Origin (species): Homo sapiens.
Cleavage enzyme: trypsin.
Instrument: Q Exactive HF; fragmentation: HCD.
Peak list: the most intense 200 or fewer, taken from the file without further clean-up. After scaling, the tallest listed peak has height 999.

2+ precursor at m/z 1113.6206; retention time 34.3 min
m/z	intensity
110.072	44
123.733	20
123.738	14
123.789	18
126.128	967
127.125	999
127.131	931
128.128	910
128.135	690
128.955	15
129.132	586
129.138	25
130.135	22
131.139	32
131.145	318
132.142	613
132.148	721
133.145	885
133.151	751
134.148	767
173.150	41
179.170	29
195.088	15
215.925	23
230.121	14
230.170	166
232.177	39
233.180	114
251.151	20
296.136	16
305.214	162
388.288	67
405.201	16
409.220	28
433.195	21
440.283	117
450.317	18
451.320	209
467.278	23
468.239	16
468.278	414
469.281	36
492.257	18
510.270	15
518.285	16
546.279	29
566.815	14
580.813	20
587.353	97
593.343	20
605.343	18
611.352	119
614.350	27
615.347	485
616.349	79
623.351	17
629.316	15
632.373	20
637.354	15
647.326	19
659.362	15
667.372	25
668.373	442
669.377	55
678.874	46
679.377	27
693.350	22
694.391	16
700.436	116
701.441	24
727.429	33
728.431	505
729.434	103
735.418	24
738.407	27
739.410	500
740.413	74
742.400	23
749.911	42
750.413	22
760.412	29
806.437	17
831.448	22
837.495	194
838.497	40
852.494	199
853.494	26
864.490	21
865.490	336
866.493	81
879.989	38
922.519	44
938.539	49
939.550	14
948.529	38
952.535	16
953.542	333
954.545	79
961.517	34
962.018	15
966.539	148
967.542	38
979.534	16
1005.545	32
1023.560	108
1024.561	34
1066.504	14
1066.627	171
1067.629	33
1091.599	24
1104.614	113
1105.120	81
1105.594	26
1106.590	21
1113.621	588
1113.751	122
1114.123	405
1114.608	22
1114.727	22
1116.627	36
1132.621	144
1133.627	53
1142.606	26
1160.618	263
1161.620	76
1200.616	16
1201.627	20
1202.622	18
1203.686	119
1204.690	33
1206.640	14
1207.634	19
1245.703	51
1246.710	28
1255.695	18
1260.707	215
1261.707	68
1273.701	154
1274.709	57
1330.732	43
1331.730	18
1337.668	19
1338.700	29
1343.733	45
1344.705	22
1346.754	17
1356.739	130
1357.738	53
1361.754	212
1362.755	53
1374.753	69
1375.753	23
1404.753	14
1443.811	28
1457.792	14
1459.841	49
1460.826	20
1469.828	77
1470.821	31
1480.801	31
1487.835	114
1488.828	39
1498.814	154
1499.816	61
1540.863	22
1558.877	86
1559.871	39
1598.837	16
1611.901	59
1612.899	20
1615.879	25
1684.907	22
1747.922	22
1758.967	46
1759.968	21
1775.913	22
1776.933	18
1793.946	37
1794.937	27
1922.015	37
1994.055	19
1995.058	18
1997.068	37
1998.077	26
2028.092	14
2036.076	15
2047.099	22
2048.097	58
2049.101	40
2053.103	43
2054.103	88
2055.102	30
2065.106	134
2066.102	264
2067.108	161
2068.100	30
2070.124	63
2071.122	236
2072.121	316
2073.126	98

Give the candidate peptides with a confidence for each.
[+304.2071]-YFLHTGHLTIAGC[+57.0215]K[+304.2071] (very strong)

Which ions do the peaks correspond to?
reporter ion (127.125), reporter ion (126.128), reporter ion (127.131), reporter ion (128.128), reporter ion (133.145), reporter ion (134.148), reporter ion (133.151), reporter ion (132.148), reporter ion (128.135), reporter ion (132.142), prec^2 (1113.621), reporter ion (129.132), b(3) (728.431), y(4) (739.410), b(2) (615.347), y(3) (668.373), b(1) (468.278), prec^2 13C (1114.123), b(4) (865.490), y(6) (953.542), reporter ion (131.145), b(7) (1160.618), y(9) (1260.707), y(10) (1361.754), y(1) (451.320), y(5) (852.494), a(4) (837.495), y(7) (1066.627), cleaved tag (305.214), b(8) (1273.701), y(11) (1498.814), b(5) (966.539), a(7) (1132.621), b(9)-H2O (1356.739), y(2) (611.352), y(8) (1203.686), a(1) (440.283), a(3) (700.436), b(10) (1487.835), prec-H2O^2 (1104.614), b(6) (1023.560), b(3) 13C (729.434), a(2) (587.353), b(11) (1558.877), b(4) 13C (866.493), prec-H2O^2 13C (1105.120), b(2) 13C (616.349), y(6) 13C (954.545), b(10)-H2O (1469.828), b(7) 13C (1161.620), y(4) 13C (740.413), b(9) (1374.753), y(9) 13C (1261.707), y(11) 13C (1499.816), y(12) (1611.901), b(8) 13C (1274.709), y(3) 13C (669.377), y(10) 13C (1362.755), a(7) 13C (1133.627), b(9)-H2O 13C (1357.738), a(8) (1245.703), a(10) (1459.841), a(5) (938.539), y(13) (1758.967), b(9)-H2O^2 (678.874), y(10)-H2O (1343.733), imm. H (110.072), y(11)^2 (749.911), a(4) 13C (838.497), b(11) 13C (1559.871), b(10) 13C (1488.828), b(5) 13C (967.542), y(13)^2 (879.989), b(5)-H2O (948.529), b(1) 13C (469.281), b(6) 13C (1024.561), y(8) 13C (1204.690), y(7) 13C (1067.629), b(6)-H2O (1005.545), reporter ion (131.139), b(10)-H2O 13C (1470.821), y(11)-H2O (1480.801), internal LHTG (409.220), a(8) 13C (1246.710), b(9)-H2O^2 13C (679.377), b(7)-H2O (1142.606), y(5) 13C (853.494), reporter ion (129.138), b(10)-H2O^2 (735.418), a(3) 13C (701.441), b(9) 13C (1375.753), a(13) (1747.922), b(13) (1775.913), b(11)-H2O (1540.863), y(11)^2 13C (750.413), reporter ion (130.135), y(13) 13C (1759.968), internal HTGH (433.195), y(8)-H2O^2 (593.343), y(12) 13C (1612.899), internal LH (251.151), b(7)^2 (580.813), b(8)-H2O (1255.695), a(9) (1346.754), internal HTG (296.136), internal GH (195.088), b(8)^2 (637.354), a(5) 13C (939.550)